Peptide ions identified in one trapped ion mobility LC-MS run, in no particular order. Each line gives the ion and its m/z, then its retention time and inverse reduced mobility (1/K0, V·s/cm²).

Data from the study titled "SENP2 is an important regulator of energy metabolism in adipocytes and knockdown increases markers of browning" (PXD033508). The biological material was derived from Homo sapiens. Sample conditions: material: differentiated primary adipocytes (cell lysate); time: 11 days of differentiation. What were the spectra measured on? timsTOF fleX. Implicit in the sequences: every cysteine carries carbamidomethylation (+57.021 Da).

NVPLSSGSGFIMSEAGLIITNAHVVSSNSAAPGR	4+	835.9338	78.6	1.026
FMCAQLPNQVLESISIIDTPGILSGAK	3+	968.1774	79.9	1.123
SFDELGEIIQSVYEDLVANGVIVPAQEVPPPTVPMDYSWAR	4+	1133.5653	82.0	1.051
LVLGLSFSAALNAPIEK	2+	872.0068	70.5	1.093
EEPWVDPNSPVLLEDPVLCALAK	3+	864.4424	79.5	0.969
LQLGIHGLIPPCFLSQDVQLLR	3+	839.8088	78.6	0.941
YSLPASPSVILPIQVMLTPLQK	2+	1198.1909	80.2	1.297
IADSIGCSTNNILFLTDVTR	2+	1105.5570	64.8	1.184
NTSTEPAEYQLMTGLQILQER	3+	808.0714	74.7	1.005
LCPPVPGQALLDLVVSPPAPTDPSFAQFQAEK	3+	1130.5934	79.8	1.095
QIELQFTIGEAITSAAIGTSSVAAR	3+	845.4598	79.7	1.102
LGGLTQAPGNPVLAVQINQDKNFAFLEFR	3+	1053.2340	75.6	1.050
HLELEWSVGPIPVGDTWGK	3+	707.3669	63.7	0.828
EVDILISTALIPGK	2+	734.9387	61.7	0.994
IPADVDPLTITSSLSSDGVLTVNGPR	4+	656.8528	72.3	0.912
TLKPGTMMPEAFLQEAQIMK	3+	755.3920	63.7	0.937
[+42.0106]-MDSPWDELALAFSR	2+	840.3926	81.3	1.107